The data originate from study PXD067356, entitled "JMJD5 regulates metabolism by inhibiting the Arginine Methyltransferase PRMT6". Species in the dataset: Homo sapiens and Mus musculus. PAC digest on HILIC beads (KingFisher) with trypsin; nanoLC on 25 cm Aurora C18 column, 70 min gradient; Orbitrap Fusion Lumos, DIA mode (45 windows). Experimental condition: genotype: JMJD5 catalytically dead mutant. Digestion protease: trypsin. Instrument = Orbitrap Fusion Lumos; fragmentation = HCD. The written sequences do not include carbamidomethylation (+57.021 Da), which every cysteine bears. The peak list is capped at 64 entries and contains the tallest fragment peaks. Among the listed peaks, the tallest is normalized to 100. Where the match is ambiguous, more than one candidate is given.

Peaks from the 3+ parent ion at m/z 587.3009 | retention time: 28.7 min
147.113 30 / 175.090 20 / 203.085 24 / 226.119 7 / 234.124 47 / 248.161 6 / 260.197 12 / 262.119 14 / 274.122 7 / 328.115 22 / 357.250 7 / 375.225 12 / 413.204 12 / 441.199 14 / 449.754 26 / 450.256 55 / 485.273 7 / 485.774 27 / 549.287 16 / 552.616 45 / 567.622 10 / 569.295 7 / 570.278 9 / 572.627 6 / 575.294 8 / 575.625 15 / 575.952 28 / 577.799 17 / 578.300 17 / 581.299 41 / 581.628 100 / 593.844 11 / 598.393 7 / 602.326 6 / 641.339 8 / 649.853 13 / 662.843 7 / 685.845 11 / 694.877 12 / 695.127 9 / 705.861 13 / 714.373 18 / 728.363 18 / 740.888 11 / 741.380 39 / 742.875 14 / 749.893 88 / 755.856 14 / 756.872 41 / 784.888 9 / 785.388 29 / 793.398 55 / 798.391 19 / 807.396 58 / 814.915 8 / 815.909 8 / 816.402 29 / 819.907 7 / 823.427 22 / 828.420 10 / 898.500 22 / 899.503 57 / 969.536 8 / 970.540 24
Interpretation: NFAELARRGYYNGTK
Match confidence: very high
Other possibilities: none found
Chemical formula: C78H118N24O23 | Calculated mass: 1758.8802 Da | Precursor mass error: +0.4 ppm | Backbone bonds with an ion: 7 of 14 | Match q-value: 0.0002 | Neutral mass: 1758.881 Da
Assignments: y1 +K at 147.113, y2 +T at 248.161, y11²⁺ at 649.853, y12²⁺ +E at 714.373, y13²⁺ +A at 749.893, y14²⁺ +F at 823.427, y14³⁺ at 549.287, b2 +NF at 262.119, b12²⁺ at 728.363, b13²⁺ +G at 756.872, b14²⁺ +T at 807.396, y11-NH3²⁺ at 641.339, y12-NH3²⁺ at 705.861, y13-H2O²⁺ at 740.888, y13-NH3²⁺ at 741.380, y14-NH3²⁺ at 814.915, b7-NH3 at 785.388, b14-H2O²⁺ at 798.391, a2 at 234.124, precursor-H2O³⁺ at 581.299, precursor-NH3³⁺ at 581.628
Probably mixed in: AMAPQQGLLDK [z=2] - b2 at 203.085, b3 at 274.122, y3 at 375.225, y8 at 898.500, y9 at 969.536